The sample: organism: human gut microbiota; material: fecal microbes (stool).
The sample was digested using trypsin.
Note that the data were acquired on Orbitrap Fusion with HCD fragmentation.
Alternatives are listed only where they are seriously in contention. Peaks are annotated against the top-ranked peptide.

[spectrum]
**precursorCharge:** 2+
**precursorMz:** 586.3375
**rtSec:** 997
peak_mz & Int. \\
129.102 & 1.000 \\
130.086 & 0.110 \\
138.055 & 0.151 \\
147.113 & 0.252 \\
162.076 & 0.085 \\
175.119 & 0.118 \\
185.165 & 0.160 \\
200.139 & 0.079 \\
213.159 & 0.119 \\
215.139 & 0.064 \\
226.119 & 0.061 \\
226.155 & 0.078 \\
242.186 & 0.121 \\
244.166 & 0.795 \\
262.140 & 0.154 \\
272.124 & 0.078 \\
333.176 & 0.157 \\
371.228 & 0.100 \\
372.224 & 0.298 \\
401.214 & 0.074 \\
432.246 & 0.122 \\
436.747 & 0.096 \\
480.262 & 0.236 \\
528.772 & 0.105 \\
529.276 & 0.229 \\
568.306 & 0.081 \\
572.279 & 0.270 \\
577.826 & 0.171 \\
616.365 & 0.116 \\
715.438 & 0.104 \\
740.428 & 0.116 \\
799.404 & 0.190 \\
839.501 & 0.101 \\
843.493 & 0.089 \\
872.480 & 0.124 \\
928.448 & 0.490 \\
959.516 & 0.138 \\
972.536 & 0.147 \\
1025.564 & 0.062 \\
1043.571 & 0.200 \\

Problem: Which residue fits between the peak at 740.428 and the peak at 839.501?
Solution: For a gap of 99.073, the match is valine (V), with residue mass 99.068.

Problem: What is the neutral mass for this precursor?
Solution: The expression (m/z − 1.00728) × 2 evaluates to 1170.660 Da.

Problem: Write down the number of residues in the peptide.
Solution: The peptide has 11 residues.

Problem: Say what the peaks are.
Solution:
- y1, 147.113
- y2, 262.140
- y3, 333.176
- y4, 432.246
- y6, 616.365
- y7, 715.438
- y8, 843.493
- y9, 972.536
- y10, 1043.571
- b2, 200.139
- b7, 740.428
- b8, 839.501
- b10, 1025.564
- y1-H2O, 129.102
- y1-NH3, 130.086
- parent-NH3++, 577.826

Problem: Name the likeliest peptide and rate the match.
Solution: KAEQVAIVADK (0.99)

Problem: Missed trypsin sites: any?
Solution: Missed cleavages: 1; C-terminal to K1.

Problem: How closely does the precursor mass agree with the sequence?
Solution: The deviation from the calculated m/z of 586.3377 is -0.3 ppm.